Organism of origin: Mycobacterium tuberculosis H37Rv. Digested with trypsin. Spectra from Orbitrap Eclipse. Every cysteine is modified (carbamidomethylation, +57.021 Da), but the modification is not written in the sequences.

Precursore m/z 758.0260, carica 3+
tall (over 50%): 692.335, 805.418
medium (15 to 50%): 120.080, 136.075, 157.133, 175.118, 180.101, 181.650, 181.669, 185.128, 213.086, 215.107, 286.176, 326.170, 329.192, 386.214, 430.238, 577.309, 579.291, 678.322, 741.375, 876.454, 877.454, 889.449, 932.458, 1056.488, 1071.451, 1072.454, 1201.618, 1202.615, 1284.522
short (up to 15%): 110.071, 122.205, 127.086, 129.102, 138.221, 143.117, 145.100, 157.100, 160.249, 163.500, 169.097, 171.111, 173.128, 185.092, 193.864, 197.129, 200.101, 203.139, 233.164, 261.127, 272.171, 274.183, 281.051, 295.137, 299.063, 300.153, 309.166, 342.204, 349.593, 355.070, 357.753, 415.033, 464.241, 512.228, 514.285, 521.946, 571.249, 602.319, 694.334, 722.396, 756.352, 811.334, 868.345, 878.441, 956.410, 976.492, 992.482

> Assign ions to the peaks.
120.080 imm F, 136.075 imm Y, 175.118 y_1, 197.129 b_2-CH4SO, 261.127 b_2, 300.153 internal DLA, 326.170 internal PDL, 329.192 y_3, 430.238 y_4, 571.249 b_4, 577.309 y_5, 692.335 y_6, 694.334 y_13++, 805.418 y_7, 868.345 b_7-NH3, 876.454 y_8, 956.410 b_8, 1071.451 b_9, 1072.454 b_9 isotope, 1201.618 y_11, 1202.615 y_11 isotope

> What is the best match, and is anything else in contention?
LM(+15.99)YFANEADPDLALDFTPGR (0.99)

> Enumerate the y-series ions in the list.
y1, y3, y4, y5, y6, y7, y8, y11 and y13.

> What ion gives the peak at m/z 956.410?
The ion at m/z 956.410 is b_8, corresponding to the first 8 residues (LMYFANEA), charge 1+.

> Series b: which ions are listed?
b2, b4, b8 and b9.

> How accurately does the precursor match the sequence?
The deviation from the calculated m/z of 758.0245 is +1.9 ppm.